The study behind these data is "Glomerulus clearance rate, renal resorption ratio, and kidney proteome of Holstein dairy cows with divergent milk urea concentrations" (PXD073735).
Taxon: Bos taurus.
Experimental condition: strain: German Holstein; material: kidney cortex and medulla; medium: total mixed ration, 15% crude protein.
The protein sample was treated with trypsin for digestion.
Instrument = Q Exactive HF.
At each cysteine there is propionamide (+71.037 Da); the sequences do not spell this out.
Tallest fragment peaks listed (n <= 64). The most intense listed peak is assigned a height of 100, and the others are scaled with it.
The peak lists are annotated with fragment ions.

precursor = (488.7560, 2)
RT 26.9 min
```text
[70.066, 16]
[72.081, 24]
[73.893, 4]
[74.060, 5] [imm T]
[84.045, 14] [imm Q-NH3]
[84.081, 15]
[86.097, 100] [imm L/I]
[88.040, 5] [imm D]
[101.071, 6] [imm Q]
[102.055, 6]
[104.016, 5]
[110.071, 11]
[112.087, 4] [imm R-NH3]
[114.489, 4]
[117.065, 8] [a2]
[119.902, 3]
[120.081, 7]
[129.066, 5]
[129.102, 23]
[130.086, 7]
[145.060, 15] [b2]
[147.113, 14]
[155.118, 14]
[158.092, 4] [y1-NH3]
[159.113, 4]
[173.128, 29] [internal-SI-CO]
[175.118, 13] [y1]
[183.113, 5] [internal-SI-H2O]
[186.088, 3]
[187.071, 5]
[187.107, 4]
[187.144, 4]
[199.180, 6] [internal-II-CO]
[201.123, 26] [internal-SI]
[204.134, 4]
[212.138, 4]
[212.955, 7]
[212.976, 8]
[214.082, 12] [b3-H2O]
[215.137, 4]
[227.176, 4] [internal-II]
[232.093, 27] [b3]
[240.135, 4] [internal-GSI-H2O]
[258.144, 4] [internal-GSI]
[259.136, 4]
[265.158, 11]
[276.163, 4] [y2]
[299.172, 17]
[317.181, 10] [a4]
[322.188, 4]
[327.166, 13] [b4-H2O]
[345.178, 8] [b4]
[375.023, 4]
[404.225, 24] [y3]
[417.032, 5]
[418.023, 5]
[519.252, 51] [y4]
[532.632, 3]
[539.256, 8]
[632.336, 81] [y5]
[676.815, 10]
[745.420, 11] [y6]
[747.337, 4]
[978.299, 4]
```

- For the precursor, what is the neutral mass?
  975.497 Da, where the mass equals 2 times (m/z − 1.00728).

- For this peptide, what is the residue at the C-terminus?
  Arginine [R].

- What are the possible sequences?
  1. SGSIIDQTR 99%

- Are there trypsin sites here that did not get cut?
  None were missed.

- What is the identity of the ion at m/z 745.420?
  The peak at m/z 745.420 belongs to y6, i.e. the last 6 residues (IIDQTR), charge 1+.

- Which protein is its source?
  Uromodulin (UMOD, P48733), residues 591 to 599.

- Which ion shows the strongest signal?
  m/z 86.097: imm L/I, the immonium ion of leucine or isoleucine.